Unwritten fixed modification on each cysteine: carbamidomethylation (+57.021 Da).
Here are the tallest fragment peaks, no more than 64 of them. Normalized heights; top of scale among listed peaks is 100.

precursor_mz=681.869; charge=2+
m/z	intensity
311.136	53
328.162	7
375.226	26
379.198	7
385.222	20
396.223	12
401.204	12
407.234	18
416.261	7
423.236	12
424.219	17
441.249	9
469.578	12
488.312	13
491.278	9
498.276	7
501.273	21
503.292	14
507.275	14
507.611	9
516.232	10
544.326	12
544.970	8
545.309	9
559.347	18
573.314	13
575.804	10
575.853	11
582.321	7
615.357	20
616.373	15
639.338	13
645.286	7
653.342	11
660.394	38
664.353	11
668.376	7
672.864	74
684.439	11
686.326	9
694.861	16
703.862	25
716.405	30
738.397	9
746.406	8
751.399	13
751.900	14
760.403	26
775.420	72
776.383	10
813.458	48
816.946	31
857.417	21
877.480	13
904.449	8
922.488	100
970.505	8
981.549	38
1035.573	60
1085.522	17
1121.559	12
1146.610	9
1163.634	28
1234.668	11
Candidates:
1. QAQLFETAVDIK: 0.99
Modifications: none; Elemental formula: C61H99N15O20; Explained intensity: 43%; Backbone bonds with an ion: 6 of 11; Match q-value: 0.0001; Protein match: ABC transporter domain-containing protein (XAT740_LOCUS48149, A0A816AZV0); Location: 409-420; Neutral mass: 1361.723 Da; Order taken from the database: E6-V9, D10-K12
What each peak is: 311.14 (b3-17), 328.16 (b3), 375.23 (y3), 401.20 (int(ETAV)), 423.24 (b4-18), 424.22 (b4-17), 441.25 (b4), 573.31 (y10-18^2), 582.32 (y10^2), 672.86 (precursor-18^2), 775.42 (y7), 922.49 (y8), 970.51 (b9-18), 1035.57 (y9), 1085.52 (b10-18), 1146.61 (y10-17), 1163.63 (y10), 1234.67 (y11)

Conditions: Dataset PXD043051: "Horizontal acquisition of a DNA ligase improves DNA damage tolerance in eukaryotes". Organism(s): Adineta vaga. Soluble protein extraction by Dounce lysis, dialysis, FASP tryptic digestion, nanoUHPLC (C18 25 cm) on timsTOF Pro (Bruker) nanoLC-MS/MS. Sample details: material: whole animal soluble protein extract. Peptides were produced with trypsin as the protease. Instrument used: timsTOF Pro.